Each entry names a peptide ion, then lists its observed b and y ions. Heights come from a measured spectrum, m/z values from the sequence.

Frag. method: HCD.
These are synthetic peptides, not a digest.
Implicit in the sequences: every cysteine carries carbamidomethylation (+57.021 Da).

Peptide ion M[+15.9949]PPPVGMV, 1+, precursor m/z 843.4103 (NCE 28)
726.331|0.05 (b7)
696.375|0.15 (y7)
599.322|1.00 (y6)
595.291|0.03 (b6)
538.269|0.06 (b5)
502.269|0.06 (y5)
439.201|0.01 (b4)
342.148|0.04 (b3)
245.095|0.04 (b2)

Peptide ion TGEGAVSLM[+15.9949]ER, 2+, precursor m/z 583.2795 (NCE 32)
1064.504|0.04 (y10)
1007.483|0.07 (y9)
878.440|0.51 (y8)
862.398|0.01 (b9)
821.419|0.16 (y7)
750.381|0.60 (y6)
715.362|0.01 (b8)
651.313|1.00 (y5)
602.278|0.01 (b7)
564.281|0.17 (y4)
532.756|0.01 (y10++)
515.246|0.05 (b6)
504.245|0.01 (y9++)
451.197|0.11 (y3)
439.724|0.01 (y8++)
416.178|0.14 (b5)
375.694|0.03 (y6++)
345.140|0.08 (b4)
326.160|0.01 (y5++)
304.162|0.05 (y2)
288.119|0.17 (b3)
175.119|0.06 (y1)
159.076|0.45 (b2)

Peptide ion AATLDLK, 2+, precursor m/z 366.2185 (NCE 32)
660.393|0.22 (y6)
589.356|0.68 (y5)
488.308|0.43 (y4)
375.224|0.86 (y3)
357.213|0.12 (b4)
295.181|0.03 (y5++)
260.197|1.00 (y2)
244.658|0.01 (y4++)
244.129|0.08 (b3)
147.113|0.68 (y1)
143.081|0.56 (b2)

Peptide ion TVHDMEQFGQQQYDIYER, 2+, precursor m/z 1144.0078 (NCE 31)
1983.854|0.01 (b16)
1949.833|0.31 (y15)
1834.807|0.33 (y14)
1820.791|0.04 (b15)
1707.707|0.05 (b14)
1703.766|0.35 (y13)
1592.680|0.05 (b13)
1574.723|0.41 (y12)
1446.665|0.64 (y11)
1429.616|0.10 (b12)
1301.558|0.06 (b11)
1299.596|0.87 (y10)
1242.575|0.16 (y9)
1173.499|0.08 (b10)
1114.516|0.25 (y8)
1093.484|0.04 (y17++)
1045.441|0.07 (b9)
1043.950|1.00 (y16++)
988.419|0.20 (b8)
986.458|0.20 (y7)
858.399|0.24 (y6)
841.351|0.31 (b7)
713.292|0.34 (b6)
695.336|0.23 (y5)
584.250|0.24 (b5)
580.309|0.59 (y4)
467.225|0.36 (y3)
453.209|0.56 (b4)
338.182|0.54 (b3)
304.162|0.11 (y2)
201.123|0.02 (b2)
175.119|0.27 (y1)

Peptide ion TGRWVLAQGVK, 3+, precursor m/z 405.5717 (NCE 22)
969.526|0.01 (b9)
784.446|0.05 (b7)
713.409|0.14 (b6)
615.382|0.70 (y6)
600.325|0.63 (b5)
557.330|0.28 (y10++)
528.819|0.04 (y9++)
502.298|1.00 (y5)
501.257|0.10 (b4)
485.267|0.04 (b9++)
456.756|0.02 (b8++)
431.261|0.23 (y4)
392.727|0.03 (b7++)
357.208|0.11 (b6++)
315.178|0.02 (b3)
308.195|0.17 (y6++)
303.203|0.16 (y3)
300.666|0.14 (b5++)
251.653|0.07 (y5++)
251.132|0.03 (b4++)
246.181|0.01 (y2)
216.134|0.02 (y4++)
159.076|0.01 (b2)
147.113|0.04 (y1)

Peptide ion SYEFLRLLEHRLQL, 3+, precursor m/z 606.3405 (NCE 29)
1151.609|0.01 (b9)
1022.567|0.01 (b8)
1021.615|0.01 (y8)
909.483|0.03 (b7)
908.531|0.01 (y7)
865.491|0.07 (y13++)
843.460|0.02 (b13++)
795.447|0.06 (y6)
783.959|1.00 (y12++)
779.430|0.01 (b12++)
722.888|0.02 (b11++)
719.438|0.38 (y11++)
666.405|0.06 (y5)
645.904|0.10 (y10++)
589.362|0.06 (y9++)
576.308|0.01 (b9++)
529.346|0.02 (y4)
527.214|0.01 (b4)
455.245|0.01 (b7++)
454.769|0.01 (y7++)
398.703|0.02 (b6++)
398.227|0.01 (y6++)
380.145|0.04 (b3)
373.245|0.01 (y3)
333.706|0.03 (y5++)
260.160|0.01 (y2)
251.103|0.16 (b2)
132.102|0.02 (y1)

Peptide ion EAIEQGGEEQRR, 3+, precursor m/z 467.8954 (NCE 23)
636.818|0.05 (y11++)
601.300|0.36 (y10++)
544.758|1.00 (y9++)
480.236|0.60 (y8++)
416.207|0.67 (y7++)
387.696|0.05 (y6++)
314.171|0.01 (b3)
201.087|0.06 (b2)

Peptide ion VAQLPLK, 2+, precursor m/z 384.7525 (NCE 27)
669.429|1.00 (y6)
598.392|0.44 (y5)
509.308|0.01 (b5)
470.334|0.27 (y4)
412.255|0.01 (b4)
357.250|0.84 (y3)
335.218|0.02 (y6++)
299.700|0.02 (y5++)
299.171|0.10 (b3)
260.197|0.05 (y2)
171.113|0.32 (b2)
147.113|0.11 (y1)

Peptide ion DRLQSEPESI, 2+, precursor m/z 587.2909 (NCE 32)
1042.480|0.17 (b9)
955.448|0.61 (b8)
826.405|0.04 (b7)
729.353|1.00 (b6)
600.310|0.11 (b5)
513.278|0.14 (b4)
445.229|0.22 (y4)
272.135|0.02 (b2)
219.134|0.39 (y2)
132.102|0.17 (y1)

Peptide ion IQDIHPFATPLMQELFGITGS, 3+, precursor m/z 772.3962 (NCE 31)
1492.762|0.03 (b13)
1364.703|0.18 (b12)
1233.663|0.57 (b11)
1120.579|0.10 (b10)
1023.526|0.87 (b9)
923.464|0.20 (y17++)
922.478|0.39 (b8)
867.948|0.03 (b15++)
851.441|0.15 (b7)
823.420|0.07 (y8)
811.406|0.27 (b14++)
746.884|0.14 (b13++)
704.373|0.06 (b6)
694.377|0.07 (y7)
682.855|0.14 (b12++)
617.335|0.38 (b11++)
607.320|1.00 (b5)
581.293|0.12 (y6)
560.793|0.32 (b10++)
512.267|0.19 (b9++)
461.743|0.11 (b8++)
434.225|0.11 (y5)
426.224|0.06 (b7++)
377.203|0.04 (y4)
357.177|0.40 (b3)
264.119|0.39 (y3)
242.150|0.38 (b2)
163.071|0.15 (y2)
106.050|0.06 (y1)